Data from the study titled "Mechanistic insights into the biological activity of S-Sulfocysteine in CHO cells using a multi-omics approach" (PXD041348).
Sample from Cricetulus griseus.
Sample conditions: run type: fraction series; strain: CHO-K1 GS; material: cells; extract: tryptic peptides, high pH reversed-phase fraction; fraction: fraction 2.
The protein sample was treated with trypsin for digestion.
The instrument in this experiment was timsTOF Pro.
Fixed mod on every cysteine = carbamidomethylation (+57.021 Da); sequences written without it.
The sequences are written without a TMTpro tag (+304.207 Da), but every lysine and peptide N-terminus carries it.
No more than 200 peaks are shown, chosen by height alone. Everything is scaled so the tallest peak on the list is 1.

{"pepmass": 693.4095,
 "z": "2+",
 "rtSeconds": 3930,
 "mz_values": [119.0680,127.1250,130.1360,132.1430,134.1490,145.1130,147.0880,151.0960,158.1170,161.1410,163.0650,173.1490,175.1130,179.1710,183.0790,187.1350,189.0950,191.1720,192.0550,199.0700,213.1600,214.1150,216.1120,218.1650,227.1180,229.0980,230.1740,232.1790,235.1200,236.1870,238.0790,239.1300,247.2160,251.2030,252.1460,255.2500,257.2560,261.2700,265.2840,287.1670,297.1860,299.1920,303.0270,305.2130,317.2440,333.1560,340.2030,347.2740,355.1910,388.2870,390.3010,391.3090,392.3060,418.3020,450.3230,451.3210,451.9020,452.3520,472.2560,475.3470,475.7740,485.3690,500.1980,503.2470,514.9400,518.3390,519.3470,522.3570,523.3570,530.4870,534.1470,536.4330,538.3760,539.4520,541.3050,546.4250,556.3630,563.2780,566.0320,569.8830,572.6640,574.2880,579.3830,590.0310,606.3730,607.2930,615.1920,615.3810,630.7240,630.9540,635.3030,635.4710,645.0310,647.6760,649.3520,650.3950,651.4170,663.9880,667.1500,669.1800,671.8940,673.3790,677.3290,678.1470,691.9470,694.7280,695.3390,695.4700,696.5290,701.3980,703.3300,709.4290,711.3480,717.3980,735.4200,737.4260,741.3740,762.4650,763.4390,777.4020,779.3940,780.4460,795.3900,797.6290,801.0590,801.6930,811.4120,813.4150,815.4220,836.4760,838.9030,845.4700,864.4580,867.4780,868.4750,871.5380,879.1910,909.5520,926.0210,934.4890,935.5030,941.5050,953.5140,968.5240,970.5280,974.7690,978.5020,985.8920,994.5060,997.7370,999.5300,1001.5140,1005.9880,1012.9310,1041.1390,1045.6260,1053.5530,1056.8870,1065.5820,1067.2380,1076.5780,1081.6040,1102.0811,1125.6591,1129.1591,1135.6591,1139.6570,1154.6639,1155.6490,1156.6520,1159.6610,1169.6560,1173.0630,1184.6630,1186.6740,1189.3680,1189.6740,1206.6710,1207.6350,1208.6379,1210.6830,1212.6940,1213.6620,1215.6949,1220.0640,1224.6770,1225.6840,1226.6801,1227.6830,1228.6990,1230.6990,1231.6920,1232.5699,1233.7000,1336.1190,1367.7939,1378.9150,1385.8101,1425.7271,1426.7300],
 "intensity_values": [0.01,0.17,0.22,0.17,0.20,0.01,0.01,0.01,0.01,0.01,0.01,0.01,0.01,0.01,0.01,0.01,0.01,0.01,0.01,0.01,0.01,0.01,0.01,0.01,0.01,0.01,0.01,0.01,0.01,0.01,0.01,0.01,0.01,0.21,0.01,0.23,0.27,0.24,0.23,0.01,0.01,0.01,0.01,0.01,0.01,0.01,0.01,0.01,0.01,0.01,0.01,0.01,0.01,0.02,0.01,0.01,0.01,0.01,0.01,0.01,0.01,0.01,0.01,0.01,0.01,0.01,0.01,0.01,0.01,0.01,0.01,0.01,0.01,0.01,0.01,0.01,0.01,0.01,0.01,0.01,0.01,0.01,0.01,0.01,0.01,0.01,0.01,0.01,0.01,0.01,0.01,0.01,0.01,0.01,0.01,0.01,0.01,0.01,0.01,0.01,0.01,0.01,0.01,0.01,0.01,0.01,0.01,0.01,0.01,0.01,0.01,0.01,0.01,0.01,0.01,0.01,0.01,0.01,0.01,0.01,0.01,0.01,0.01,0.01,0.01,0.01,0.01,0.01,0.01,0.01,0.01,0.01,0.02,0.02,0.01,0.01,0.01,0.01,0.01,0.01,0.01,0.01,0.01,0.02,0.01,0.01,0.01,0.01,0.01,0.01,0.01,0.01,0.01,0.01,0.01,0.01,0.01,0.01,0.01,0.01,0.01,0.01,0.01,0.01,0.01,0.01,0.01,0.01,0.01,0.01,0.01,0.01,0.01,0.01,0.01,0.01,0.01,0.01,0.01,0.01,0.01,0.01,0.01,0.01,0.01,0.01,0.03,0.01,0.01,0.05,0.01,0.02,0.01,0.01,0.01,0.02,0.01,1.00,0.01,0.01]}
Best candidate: ITSEEAK (prob. 90%)
Theoretical neutral mass: 1384.8059 Da; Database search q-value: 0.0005; Observed mass: 1384.804 Da
Matched peaks:
451.3210 y1
522.3570 y2
780.4460 y4
867.4780 y5
968.5240 y6
418.3020 b1
519.3470 b2
606.3730 b3
735.4200 b4
864.4580 b5
935.5030 b6
390.3010 a1
836.4760 a5
1385.8101 parent
305.2130 whole tag
127.1250 reporter ion
130.1360 reporter ion
132.1430 reporter ion
134.1490 reporter ion
523.3570 y2 iso1
868.4750 y5 iso1